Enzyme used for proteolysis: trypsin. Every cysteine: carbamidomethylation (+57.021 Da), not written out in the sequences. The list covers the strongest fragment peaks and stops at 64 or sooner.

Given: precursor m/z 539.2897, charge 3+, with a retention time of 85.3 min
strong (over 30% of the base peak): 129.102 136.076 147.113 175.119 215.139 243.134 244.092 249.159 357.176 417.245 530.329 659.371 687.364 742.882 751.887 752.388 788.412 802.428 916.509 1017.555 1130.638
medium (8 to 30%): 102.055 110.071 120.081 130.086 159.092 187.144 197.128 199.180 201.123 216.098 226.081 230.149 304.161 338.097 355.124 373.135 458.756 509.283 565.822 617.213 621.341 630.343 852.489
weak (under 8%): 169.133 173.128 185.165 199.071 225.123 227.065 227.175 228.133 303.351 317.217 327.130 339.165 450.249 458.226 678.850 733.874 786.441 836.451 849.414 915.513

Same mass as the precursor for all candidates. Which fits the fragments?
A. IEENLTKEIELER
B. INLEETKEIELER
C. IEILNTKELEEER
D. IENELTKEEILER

Answer: D
Matched b and y ions: 14 for A, 11 for B, 5 for C and 17 for D.

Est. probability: 0.99
Fragment matches: 215.139 a2, 788.412 y6, 1017.555 y8, 916.509 y7, 243.134 b2, 244.092 int. EN, 175.119 y1, 687.364 y11^2, 752.388 y12^2 13C, 751.887 y12^2, 417.245 y3, 659.371 y5, 530.329 y4, 742.882 y12-18^2, 1130.638 y9, 357.176 b3, 226.081 int. EN-18, 230.149 int. TK, 509.283 y8^2, 199.180 int. IL-28, 216.098 int. EN-28, 458.756 y7^2, 304.161 y2, 621.341 y10-18^2, 102.055 imm E, 373.135 int. ENE, 565.822 y9^2, 355.124 int. ENE-18, 630.343 y10^2, 227.175 int. IL, 678.850 y11-17^2, 225.123 b2-18, 339.165 b3-18, 458.226 int. NELT, 450.249 y7-17^2